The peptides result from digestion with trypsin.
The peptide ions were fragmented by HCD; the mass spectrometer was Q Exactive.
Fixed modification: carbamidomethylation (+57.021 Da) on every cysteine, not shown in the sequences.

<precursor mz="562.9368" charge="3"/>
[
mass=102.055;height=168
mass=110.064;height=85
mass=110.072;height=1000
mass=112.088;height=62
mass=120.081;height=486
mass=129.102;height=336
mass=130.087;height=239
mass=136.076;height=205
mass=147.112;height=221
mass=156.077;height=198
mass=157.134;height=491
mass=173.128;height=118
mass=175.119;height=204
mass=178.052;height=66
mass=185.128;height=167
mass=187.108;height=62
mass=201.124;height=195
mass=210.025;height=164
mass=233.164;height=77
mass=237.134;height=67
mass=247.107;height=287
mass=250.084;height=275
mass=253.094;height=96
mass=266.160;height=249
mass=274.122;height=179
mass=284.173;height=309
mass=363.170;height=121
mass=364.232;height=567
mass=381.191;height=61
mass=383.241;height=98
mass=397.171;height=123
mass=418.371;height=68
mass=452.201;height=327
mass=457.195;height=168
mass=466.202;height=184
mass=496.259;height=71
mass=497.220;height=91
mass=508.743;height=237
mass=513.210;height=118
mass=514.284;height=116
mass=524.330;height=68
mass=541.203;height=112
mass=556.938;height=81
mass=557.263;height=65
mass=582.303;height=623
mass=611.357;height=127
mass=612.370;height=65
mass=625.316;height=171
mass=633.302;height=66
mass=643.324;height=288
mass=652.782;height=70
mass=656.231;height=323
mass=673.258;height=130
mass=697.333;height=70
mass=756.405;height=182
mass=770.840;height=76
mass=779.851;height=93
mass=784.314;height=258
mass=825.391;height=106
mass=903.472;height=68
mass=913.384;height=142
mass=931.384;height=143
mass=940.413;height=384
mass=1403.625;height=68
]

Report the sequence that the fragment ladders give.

Taking the precursor at m/z 562.9368 with its charge of 3+, we get a neutral mass of 1685.789 Da.

y series, C-terminal end first, starting from the mass of water plus a proton (19.018):
y1 147.112: +128.094 = K
y2 284.173: +137.061 = H
y3 383.241: +99.068 = V
y4 514.284: +131.043 = M
y5 643.324: +129.040 = E
y6 756.405: +113.081 = L/I
y7 903.472: +147.067 = F
Final y -> MH+: 783.32 = an unread stretch

From the N-terminus, the b series, with one proton (1.007) as its origin:
b(n) 541.203: +540.196 = an unread stretch
b(n) 656.231: +115.028 = D
b(n) 784.314: +128.083 = K
b(n) 931.384: +147.070 = F
b(n) 1403.625: +472.241 = an unread stretch
Step from the last b ion to MH+ less water: 265.16 = tentatively H + K, order unknown

Combined: (540.196 Da)DKFLEMVHK. These steps give only the mass of each gap. L stands for leucine or isoleucine, which have the same mass.

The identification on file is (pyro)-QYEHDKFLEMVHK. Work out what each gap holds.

- (pyro)-QYEH: calculated 540.197, observed 540.196
Its calculated mass is 1685.787 Da, and the precursor gives 1685.789.

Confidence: 0.99
Interpreted peaks: 102.06 immonium E; 110.07 immonium H; 120.08 immonium F; 129.10 y1-H2O; 130.09 y1-NH3; 136.08 immonium Y; 147.11 y1; 237.13 int(VH); 247.11 a2; 253.09 int(HD); 266.16 y2-H2O; 284.17 y2; 383.24 y3; 457.20 b7-H2O++; 466.20 b7++; 497.22 int(EMVH); 513.21 a4; 514.28 y4; 541.20 b4; 556.94 parent-H2O+++; 557.26 parent-NH3+++; 625.32 y5-H2O; 643.32 y5; 652.78 b10++; 656.23 b5; 756.41 y6; 770.84 b12++; 784.31 b6; 903.47 y7; 913.38 b7-H2O; 931.38 b7; 1403.63 b11